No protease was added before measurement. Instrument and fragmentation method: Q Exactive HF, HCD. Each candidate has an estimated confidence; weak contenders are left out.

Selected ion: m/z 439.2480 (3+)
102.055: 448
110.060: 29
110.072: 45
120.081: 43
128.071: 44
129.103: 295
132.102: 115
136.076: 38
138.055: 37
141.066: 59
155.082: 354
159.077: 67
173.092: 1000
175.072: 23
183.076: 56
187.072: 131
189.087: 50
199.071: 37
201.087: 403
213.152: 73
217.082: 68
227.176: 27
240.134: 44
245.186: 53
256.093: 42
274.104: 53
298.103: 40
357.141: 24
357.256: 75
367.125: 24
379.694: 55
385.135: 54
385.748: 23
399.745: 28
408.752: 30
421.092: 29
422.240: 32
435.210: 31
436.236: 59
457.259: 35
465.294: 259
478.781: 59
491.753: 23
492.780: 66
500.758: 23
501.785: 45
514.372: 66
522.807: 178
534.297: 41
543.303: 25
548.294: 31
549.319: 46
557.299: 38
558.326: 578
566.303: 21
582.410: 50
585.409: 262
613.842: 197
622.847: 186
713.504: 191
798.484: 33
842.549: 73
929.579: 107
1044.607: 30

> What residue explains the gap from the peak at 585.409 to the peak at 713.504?
Gap 128.095: lysine (K), residue mass 128.095.

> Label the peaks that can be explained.
mz,ion
132.10,y1
245.19,y2
514.37,y4
585.41,y5
713.50,y6
357.26,y6(2+)
842.55,y7
929.58,y8
465.29,y8(2+)
1044.61,y9
522.81,y9(2+)
558.33,y10(2+)
622.85,y11(2+)
201.09,b2
227.18,y2-18
549.32,y10-18(2+)
613.84,y11-18(2+)
183.08,b2-18
173.09,a2
159.08,internal AD-28
187.07,internal AD
189.09,internal SE-28
199.07,internal SE-18
217.08,internal SE
256.09,internal ADS-18
274.10,internal ADS
102.06,immonium E

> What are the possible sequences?
AEADSEKARLLL
Conf.: confident, 99%

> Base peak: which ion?
m/z 173.092 = a2; the first 2 residues (AE), charge 1+, minus CO.